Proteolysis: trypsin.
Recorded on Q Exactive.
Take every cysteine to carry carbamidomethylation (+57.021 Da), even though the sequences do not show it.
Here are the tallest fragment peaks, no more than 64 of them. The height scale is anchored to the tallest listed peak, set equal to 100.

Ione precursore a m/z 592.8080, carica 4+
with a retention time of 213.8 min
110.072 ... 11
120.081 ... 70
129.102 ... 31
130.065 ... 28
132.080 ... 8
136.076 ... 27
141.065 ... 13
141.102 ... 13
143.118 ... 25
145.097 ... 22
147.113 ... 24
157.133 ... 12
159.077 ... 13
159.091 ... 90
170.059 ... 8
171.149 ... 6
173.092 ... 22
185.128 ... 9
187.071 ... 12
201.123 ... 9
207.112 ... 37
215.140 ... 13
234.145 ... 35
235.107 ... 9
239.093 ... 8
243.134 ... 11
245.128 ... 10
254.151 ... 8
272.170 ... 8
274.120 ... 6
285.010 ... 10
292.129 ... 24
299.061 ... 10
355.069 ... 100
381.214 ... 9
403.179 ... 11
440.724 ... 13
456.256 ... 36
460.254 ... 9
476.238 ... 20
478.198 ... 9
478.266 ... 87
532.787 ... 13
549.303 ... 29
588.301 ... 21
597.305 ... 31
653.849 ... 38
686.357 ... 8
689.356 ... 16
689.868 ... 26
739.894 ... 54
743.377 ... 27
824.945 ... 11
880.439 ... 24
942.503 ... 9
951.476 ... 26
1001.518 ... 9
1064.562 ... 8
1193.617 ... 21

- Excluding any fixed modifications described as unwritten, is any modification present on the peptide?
  Nope.

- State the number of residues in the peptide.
  Number of residues: 22.

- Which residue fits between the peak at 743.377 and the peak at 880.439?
  That is a gap of 137.062, so it matches histidine (H) (residue mass 137.059).

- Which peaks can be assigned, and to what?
  m/z 147.113: y1
m/z 234.145: y2
m/z 381.214: y3
m/z 478.266: y4
m/z 549.303: y5
m/z 686.357: y6
m/z 743.377: y7
m/z 880.439: y8
m/z 440.724: y8++
m/z 951.476: y9
m/z 476.238: y9++
m/z 1064.562: y10
m/z 532.787: y10++
m/z 1193.617: y11
m/z 597.305: y11++
m/z 653.849: y12++
m/z 689.356: y13++
m/z 739.894: y14++
m/z 824.945: y16++
m/z 187.071: b2
m/z 129.102: y1-H2O
m/z 460.254: y4-H2O
m/z 159.077: a2
m/z 588.301: parent-H2O++++
m/z 145.097: int. TA-CO
m/z 157.133: int. AL-CO
m/z 173.092: int. TA
m/z 185.128: int. AL
m/z 207.112: int. SF-CO
m/z 215.140: int. IT
m/z 235.107: int. SF
m/z 243.134: int. LE
m/z 245.128: int. PF
m/z 274.120: int. WS
m/z 292.129: int. SFG
m/z 110.072: imm. H
m/z 120.081: imm. F
m/z 159.091: imm. W

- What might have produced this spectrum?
  ADIWSFGITALELAHGHAPFSK
Probability correct: 0.99

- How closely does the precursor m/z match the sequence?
  Since the calculated m/z is 592.8076, the error works out to +0.7 ppm.

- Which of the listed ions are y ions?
  y1, y2, y3, y4, y5, y6, y7, y8, y9, y10, y11, y12, y13, y14 and y16.